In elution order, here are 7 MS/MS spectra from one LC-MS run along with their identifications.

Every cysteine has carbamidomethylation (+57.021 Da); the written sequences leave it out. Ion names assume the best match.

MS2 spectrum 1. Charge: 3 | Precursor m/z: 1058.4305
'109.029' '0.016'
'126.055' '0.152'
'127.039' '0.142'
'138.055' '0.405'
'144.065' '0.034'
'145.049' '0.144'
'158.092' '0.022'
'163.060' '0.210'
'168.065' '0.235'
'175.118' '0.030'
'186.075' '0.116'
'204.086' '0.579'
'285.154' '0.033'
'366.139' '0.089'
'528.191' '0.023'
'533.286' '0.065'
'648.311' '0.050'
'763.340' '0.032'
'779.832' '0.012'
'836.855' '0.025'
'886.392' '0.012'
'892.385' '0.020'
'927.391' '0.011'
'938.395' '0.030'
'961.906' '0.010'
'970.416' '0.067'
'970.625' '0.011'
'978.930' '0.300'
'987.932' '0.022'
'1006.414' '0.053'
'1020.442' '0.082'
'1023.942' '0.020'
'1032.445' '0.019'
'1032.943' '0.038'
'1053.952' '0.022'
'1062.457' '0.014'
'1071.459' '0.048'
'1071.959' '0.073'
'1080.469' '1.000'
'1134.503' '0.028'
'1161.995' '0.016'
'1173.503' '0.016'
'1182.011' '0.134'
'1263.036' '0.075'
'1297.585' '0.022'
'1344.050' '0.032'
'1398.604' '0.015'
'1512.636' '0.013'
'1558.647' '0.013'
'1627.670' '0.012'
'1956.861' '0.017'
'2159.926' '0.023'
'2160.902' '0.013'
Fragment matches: 175.12 [y1 +R], 533.29 [y4 +CVV], 648.31 [y5 +D], 763.34 [y6 +D], 892.39 [y7 +E], 1006.41 [y8 +N], 1134.50 [y9 +K], 1297.59 [y10 +Y], 1398.60 [y11 +T], 1558.65 [y12 +C], 779.83 [y12++], 836.86 [y13++ +N], 886.39 [y14++ +V], 285.15 [b3 +NAV], 158.09 [a2], 138.06 [oxonium HexNAc fragment], 144.07 [oxonium HexNAc fragment], 168.07 [oxonium HexNAc-2H2O], 186.08 [oxonium HexNAc-H2O], 204.09 [oxonium HexNAc], 366.14 [oxonium HexHexNAc], 528.19 [oxonium Hex2HexNAc], 978.93 [Y0++], 1080.47 [Y1++], 1182.01 [Y2++], 1263.04 [Y3++], 1344.05 [Y4++], 1956.86 [Y0], 2159.93 [Y1]
Rank 1: NAVN(+1216.42)CTYKNEDDCVVR - 90%

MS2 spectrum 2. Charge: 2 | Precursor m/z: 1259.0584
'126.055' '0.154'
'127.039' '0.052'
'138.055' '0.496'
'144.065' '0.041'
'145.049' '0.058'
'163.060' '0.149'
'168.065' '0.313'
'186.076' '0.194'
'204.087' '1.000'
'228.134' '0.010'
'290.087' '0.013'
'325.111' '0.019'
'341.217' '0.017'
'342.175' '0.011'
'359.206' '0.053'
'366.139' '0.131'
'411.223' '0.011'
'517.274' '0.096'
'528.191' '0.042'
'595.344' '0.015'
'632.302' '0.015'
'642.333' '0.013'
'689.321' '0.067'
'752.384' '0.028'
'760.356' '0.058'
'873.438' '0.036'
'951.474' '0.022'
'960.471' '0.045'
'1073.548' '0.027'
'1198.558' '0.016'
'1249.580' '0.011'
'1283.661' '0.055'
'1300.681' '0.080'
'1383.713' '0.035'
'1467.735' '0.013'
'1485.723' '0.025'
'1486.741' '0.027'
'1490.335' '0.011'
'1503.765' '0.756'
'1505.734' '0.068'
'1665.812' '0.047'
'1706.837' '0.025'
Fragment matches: 359.21 [y3 +PSR], 517.27 [y5 +SA], 632.30 [y6 +D], 689.32 [y7 +G], 760.36 [y8 +A], 873.44 [y9 +L], 960.47 [y10 +S], 1073.55 [y11 +L], 228.13 [b2 +LN], 341.22 [b3 +L], 342.18 [y3-NH3], 411.22 [b4-NH3], 595.34 [b6-NH3], 138.06 [oxonium HexNAc fragment], 144.07 [oxonium HexNAc fragment], 168.07 [oxonium HexNAc-2H2O], 186.08 [oxonium HexNAc-H2O], 204.09 [oxonium HexNAc], 366.14 [oxonium HexHexNAc], 528.19 [oxonium Hex2HexNAc], 752.38 [Y1++], 1300.68 [Y0], 1503.77 [Y1], 1706.84 [Y2]
Rank 1: LN(+1216.42)LSLAGDSAPSR - 90%

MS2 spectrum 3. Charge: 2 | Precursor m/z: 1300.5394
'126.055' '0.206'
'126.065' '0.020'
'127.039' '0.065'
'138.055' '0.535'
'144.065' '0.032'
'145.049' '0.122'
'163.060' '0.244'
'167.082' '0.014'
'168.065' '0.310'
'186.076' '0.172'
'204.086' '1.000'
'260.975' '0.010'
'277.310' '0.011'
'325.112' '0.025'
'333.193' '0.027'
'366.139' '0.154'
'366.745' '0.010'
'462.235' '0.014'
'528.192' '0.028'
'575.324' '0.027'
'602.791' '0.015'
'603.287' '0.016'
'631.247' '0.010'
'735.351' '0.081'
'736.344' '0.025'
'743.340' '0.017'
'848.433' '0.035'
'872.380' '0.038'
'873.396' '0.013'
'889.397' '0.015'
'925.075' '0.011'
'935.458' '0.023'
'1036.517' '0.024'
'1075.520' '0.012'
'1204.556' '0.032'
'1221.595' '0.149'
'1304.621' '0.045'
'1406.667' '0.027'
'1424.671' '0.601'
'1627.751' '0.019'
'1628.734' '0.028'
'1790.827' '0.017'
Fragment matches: 333.19 [y2 +WK], 462.24 [y3 +E], 575.32 [y4 +L], 735.35 [y5 +C], 848.43 [y6 +I], 935.46 [y7 +S], 1036.52 [y8 +T], 889.40 [b8], 743.34 [b7-NH3], 872.38 [b8-NH3], 138.06 [oxonium HexNAc fragment], 144.07 [oxonium HexNAc fragment], 168.07 [oxonium HexNAc-2H2O], 186.08 [oxonium HexNAc-H2O], 204.09 [oxonium HexNAc], 366.14 [oxonium HexHexNAc], 528.19 [oxonium Hex2HexNAc], 1221.60 [Y0], 1424.67 [Y1], 1627.75 [Y2]
Rank 1: AN(+1378.48)TSICLEWK - 90%

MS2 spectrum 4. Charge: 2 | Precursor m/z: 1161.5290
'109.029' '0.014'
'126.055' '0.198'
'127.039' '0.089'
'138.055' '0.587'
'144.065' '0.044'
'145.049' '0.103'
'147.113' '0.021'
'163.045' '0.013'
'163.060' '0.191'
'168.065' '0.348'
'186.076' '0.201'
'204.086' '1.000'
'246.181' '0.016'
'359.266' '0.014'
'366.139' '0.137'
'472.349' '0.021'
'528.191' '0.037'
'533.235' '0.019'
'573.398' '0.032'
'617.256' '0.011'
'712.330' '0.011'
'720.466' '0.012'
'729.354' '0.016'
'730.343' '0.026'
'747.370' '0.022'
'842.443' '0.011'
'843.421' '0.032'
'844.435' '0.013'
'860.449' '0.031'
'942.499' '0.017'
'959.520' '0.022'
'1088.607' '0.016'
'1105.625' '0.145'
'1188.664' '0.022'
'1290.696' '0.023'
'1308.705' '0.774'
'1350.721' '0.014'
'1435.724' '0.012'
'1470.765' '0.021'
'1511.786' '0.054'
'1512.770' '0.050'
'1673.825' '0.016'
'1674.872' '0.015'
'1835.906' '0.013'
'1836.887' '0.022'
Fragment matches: 147.11 [y1 +K], 246.18 [y2 +V], 359.27 [y3 +L], 472.35 [y4 +L], 573.40 [y5 +T], 720.47 [y6 +F], 533.24 [b5], 747.37 [b7 +TL], 860.45 [b8 +L], 959.52 [b9 +V], 617.26 [b6-NH3], 729.35 [b7-H2O], 730.34 [b7-NH3], 842.44 [b8-H2O], 843.42 [b8-NH3], 942.50 [b9-NH3], 138.06 [oxonium HexNAc fragment], 144.07 [oxonium HexNAc fragment], 168.07 [oxonium HexNAc-2H2O], 186.08 [oxonium HexNAc-H2O], 204.09 [oxonium HexNAc], 366.14 [oxonium HexHexNAc], 528.19 [oxonium Hex2HexNAc], 1105.63 [Y0], 1308.71 [Y1], 1511.79 [Y2], 1673.83 [Y3], 1835.91 [Y4]
Rank 1: AAEN(+1216.42)FTLLVK - 90%

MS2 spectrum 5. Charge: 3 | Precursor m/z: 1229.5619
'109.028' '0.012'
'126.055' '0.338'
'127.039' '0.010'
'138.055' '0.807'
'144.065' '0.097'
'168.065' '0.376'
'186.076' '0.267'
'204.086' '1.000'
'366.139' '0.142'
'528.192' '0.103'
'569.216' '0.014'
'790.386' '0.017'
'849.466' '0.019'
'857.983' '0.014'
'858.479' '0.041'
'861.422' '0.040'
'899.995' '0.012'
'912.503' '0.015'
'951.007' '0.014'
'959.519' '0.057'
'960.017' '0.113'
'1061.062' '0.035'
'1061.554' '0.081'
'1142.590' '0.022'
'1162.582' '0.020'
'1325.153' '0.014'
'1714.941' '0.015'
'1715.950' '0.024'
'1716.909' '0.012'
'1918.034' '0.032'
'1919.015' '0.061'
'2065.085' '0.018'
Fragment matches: 790.39 [y7], 861.42 [y8 +A], 1061.55 [y10 +TV], 1162.58 [y11 +T], 138.06 [oxonium HexNAc fragment], 144.07 [oxonium HexNAc fragment], 168.07 [oxonium HexNAc-2H2O], 186.08 [oxonium HexNAc-H2O], 204.09 [oxonium HexNAc], 366.14 [oxonium HexHexNAc], 528.19 [oxonium Hex2HexNAc], 857.98 [Y0++], 959.52 [Y1++], 1061.06 [Y2++], 1714.94 [Y0], 1918.03 [Y1], 960.02 [Y1++ isotope], 1715.95 [Y0 isotope]
Rank 1: VLLNLTTVAANHGYTK plus an N-glycan near 1972 Da; its composition is open - 90%

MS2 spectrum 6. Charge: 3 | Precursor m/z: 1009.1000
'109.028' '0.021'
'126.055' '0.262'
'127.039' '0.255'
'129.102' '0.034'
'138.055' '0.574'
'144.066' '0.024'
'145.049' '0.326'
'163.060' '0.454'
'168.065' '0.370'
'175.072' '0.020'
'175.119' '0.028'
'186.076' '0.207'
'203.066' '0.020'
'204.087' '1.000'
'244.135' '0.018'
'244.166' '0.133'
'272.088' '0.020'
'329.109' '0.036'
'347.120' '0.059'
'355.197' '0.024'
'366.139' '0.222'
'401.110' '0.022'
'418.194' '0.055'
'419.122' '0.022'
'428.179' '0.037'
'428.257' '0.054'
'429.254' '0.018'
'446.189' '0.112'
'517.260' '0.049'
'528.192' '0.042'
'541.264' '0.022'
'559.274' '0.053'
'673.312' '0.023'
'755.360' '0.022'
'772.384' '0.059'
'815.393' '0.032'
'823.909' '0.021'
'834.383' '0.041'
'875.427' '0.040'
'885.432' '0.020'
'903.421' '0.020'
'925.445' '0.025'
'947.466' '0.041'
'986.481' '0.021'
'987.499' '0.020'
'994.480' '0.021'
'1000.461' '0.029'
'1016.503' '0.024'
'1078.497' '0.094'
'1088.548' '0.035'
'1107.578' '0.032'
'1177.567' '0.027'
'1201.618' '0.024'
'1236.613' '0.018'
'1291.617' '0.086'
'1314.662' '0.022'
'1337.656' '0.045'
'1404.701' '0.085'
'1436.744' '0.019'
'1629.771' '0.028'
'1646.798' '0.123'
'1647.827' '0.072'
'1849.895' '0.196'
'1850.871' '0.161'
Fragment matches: 244.17 [y2 +PK], 517.26 [y5 +GSE], 875.43 [y8 +MLN], 1088.55 [y10 +NV], 1201.62 [y11 +I], 203.07 [b2 +DS], 347.12 [b4 +SG], 446.19 [b5 +V], 559.27 [b6 +I], 673.31 [b7 +N], 772.38 [b8 +V], 903.42 [b9 +M], 1016.50 [b10 +L], 129.10 [y1-H2O], 355.20 [y3-H2O], 272.09 [b3-H2O], 329.11 [b4-H2O], 428.18 [b5-H2O], 541.26 [b6-H2O], 755.36 [b8-NH3], 175.07 [a2], 418.19 [a5], 138.06 [oxonium HexNAc fragment], 144.07 [oxonium HexNAc fragment], 168.07 [oxonium HexNAc-2H2O], 186.08 [oxonium HexNAc-H2O], 204.09 [oxonium HexNAc], 366.14 [oxonium HexHexNAc], 528.19 [oxonium Hex2HexNAc], 823.91 [Y0++], 925.45 [Y1++], 1646.80 [Y0], 1849.90 [Y1]
Rank 1: DSSGVINVMLN(+1378.48)GSEPK - 90%

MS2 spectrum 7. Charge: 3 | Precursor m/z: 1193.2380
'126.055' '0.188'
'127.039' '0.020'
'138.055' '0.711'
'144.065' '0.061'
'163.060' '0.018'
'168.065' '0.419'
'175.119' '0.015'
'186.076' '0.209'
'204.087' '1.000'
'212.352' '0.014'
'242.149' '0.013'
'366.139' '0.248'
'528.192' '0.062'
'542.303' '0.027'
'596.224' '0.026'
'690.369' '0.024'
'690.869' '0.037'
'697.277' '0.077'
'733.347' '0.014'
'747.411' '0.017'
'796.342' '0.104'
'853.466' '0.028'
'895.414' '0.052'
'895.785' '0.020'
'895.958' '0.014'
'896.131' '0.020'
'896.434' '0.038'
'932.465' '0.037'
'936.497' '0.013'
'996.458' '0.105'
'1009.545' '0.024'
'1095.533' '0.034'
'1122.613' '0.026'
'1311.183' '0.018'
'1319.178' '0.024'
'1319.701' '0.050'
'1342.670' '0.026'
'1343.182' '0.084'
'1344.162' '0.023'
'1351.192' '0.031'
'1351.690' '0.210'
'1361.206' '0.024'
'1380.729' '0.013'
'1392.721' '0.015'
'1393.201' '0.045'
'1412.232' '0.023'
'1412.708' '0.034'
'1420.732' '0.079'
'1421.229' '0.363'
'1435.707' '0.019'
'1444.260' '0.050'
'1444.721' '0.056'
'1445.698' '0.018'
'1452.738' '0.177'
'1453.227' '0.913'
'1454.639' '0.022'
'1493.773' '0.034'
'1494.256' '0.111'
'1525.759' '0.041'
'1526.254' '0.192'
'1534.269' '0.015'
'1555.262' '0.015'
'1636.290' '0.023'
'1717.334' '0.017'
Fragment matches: 175.12 [y1 +R], 596.22 [y4 +NM(+15.99)C], 697.28 [y5 +T], 796.34 [y6 +V], 895.41 [y7 +V], 996.46 [y8 +T], 1095.53 [y9 +V], 542.30 [b5], 1009.55 [b10], 1122.61 [b11 +L], 690.37 [b13++ +QE], 853.47 [b16++ +LNV], 932.47 [y8-CH4SO], 138.06 [oxonium HexNAc fragment], 144.07 [oxonium HexNAc fragment], 168.07 [oxonium HexNAc-2H2O], 186.08 [oxonium HexNAc-H2O], 204.09 [oxonium HexNAc], 366.14 [oxonium HexHexNAc], 528.19 [oxonium Hex2HexNAc], 1351.19 [Y0++], 1452.74 [Y1++], 1525.76 [Y1+Fuc++], 242.15 [internal LQ], 690.87 [b13++ isotope]
Rank 1: LGTNRPSPSVLQELNVTVVTNM(+15.99)CR, carrying an N-glycan of composition HexNAc2Hex2Fuc1 (+876.322 Da) at an undetermined site - 90%

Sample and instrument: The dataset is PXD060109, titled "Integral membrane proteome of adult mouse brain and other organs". The sample was prepared from Mus musculus. The sample: genotype: wild type; material: spleen; extract: integral membrane fraction (carbonate-extracted); time: adult. The sample was digested using trypsin.